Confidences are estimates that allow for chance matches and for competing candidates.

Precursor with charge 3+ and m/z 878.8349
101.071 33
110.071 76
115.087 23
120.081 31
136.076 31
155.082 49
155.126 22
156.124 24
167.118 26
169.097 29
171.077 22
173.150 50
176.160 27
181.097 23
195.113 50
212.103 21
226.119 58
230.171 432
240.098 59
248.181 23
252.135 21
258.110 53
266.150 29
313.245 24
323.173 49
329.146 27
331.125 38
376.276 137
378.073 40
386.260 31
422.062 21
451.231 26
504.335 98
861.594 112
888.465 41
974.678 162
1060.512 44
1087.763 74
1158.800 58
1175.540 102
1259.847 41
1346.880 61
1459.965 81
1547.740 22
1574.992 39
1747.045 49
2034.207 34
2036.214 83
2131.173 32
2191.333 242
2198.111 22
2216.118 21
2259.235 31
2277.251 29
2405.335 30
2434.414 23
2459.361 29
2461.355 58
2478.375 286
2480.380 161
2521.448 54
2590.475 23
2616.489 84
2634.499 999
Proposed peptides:
1. (+42.01)-ASGADSK(+229.16)GDDLSTAILK(+229.16)QK(+229.16): almost certain
Modified residues: acetylation on the N-terminus, a TMT 6/10/11-plex tag on K7, a TMT 6/10/11-plex tag on K17 and a TMT 6/10/11-plex tag on K19 | Share of listed intensity explained: 65% | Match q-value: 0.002 | Taxon: Homo sapiens
Ions assigned:
101.071 33 immonium Q
110.071 76 ?
115.087 23 ?
120.081 31 ?
136.076 31 ?
155.082 49 ?
155.126 22 ?
156.124 24 ?
167.118 26 ?
169.097 29 ?
171.077 22 ?
173.150 50 ?
176.160 27 ?
181.097 23 ?
195.113 50 ?
212.103 21 ?
226.119 58 ?
230.171 432 intact tag
240.098 59 b3-H2O
248.181 23 ?
252.135 21 ?
258.110 53 b3
266.150 29 ?
313.245 24 ?
323.173 49 ?
329.146 27 b4
331.125 38 int SGAD
376.276 137 y1
378.073 40 ?
386.260 31 ?
422.062 21 ?
451.231 26 ?
504.335 98 y2
861.594 112 y3
888.465 41 b7
974.678 162 y4
1060.512 44 b9
1087.763 74 y5
1158.800 58 y6
1175.540 102 b10
1259.847 41 y7
1346.880 61 y8
1459.965 81 y9
1547.740 22 b14
1574.992 39 y10
1747.045 49 y12
2034.207 34 ?
2036.214 83 ?
2131.173 32 b17
2191.333 242 y14
2198.111 22 ?
2216.118 21 ?
2259.235 31 b18
2277.251 29 ?
2405.335 30 ?
2434.414 23 y17
2459.361 29 ?
2461.355 58 ?
2478.375 286 ?
2480.380 161 ?
2521.448 54 y18
2590.475 23 ?
2616.489 84 ?
2634.499 999 p

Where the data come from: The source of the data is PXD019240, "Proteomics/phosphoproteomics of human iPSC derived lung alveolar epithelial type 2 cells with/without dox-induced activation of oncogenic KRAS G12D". organism=Homo sapiens. Digested with trypsin. The experiment used Q Exactive HF-X as its mass spectrometer. Fragment peaks have been charge-reduced to 1+ wherever their charge could be determined.